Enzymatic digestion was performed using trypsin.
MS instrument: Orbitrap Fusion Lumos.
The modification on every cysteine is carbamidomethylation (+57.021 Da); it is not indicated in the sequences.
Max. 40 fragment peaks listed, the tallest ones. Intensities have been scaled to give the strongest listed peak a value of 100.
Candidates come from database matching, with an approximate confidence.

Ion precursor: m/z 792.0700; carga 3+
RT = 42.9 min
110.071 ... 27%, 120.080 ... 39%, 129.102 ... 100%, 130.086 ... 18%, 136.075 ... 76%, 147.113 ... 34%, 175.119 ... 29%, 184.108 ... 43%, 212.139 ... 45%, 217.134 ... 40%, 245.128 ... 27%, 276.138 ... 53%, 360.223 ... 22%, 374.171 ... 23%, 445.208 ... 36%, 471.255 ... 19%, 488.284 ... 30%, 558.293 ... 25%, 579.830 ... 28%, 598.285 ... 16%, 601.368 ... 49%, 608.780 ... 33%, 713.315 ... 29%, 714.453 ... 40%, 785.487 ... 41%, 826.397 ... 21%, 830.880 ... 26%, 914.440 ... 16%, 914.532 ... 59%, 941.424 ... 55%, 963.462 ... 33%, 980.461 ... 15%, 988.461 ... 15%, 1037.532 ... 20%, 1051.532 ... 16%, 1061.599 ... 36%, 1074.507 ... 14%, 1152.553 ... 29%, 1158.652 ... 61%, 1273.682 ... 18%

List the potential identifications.
M[+15.9949]KPENKEDIDPFEAIIQNVK
Reliability: firm, 99%

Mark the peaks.
y1-H2O	129.102
y10	1158.652
y8	914.532
b2	276.138
y5	601.368
b2-CH4SO	212.139
y7	785.487
y6	714.453
internal PF-CO	217.134
F immonium	120.080
internal PFEA	445.208
y9	1061.599
y1	147.113
b10(2+)	608.780
y4	488.284
b10-CH4SO	1152.553
internal PENKED	713.315
y10(2+)	579.830
internal PF	245.128
b14(2+)	830.880
internal PFEAI	558.293
internal PFE	374.171
y3	360.223
b9-CH4SO	1037.532
y4-NH3	471.255
y11	1273.682
y1-NH3	130.086
internal PENKE	598.285

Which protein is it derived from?
Pyruvate, phosphate dikinase (CLI71_02495, A0A2A6EHQ0), residues 153 to 172 (shared; other genes: 11).

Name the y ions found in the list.
y1, y3, y4, y5, y6, y7, y8, y9, y10 and y11.

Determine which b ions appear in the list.
b2, b10 and b14.